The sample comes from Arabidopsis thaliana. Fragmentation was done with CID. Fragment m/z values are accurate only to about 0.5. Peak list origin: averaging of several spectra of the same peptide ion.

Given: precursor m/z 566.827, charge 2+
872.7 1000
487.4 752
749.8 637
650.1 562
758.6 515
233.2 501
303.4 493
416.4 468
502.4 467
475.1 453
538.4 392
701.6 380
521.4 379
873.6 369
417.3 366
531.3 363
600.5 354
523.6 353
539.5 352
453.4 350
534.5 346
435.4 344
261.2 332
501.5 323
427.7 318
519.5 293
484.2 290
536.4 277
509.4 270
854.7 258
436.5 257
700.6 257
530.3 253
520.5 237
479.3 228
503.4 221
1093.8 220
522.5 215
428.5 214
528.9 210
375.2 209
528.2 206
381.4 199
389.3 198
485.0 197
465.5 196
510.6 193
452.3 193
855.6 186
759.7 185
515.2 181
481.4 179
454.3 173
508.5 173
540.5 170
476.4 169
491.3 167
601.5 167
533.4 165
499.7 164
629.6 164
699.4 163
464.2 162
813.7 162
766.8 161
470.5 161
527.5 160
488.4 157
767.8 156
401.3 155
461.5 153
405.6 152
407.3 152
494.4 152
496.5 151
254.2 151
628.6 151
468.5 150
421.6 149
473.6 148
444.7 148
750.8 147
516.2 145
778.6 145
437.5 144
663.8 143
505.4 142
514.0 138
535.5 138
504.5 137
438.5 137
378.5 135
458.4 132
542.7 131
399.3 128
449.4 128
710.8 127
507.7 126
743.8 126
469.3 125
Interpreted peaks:
| m/z | ion |
|---|---|
| 233.2 | a_2 |
| 261.2 | b_2 |
| 303.4 | y_3 |
| 375.2 | b_3 |
| 416.4 | y_4 |
| 487.4 | y_5 |
| 488.4 | y_5 isotope |
| 533.4 | b_5 |
| 600.5 | y_6 |
| 601.5 | y_6 isotope |
| 701.6 | y_7 |
| 758.6 | y_8 |
| 759.7 | y_8 isotope |
| 872.7 | y_9 |
| 873.6 | y_9 isotope |
Best hit: LFNGTLALAGR
Posterior probability: 99%
Also possible: none
Mods: none
Elemental formula: C51H85N15O14
Monoisotopic mass: 1131.6400 Da
Backbone bonds with an ion: 7 of 10
Protein: Photosystem II CP43 reaction center protein (psbC, P56778)
Protein positions: 16-26
Protein's organism: Arabidopsis thaliana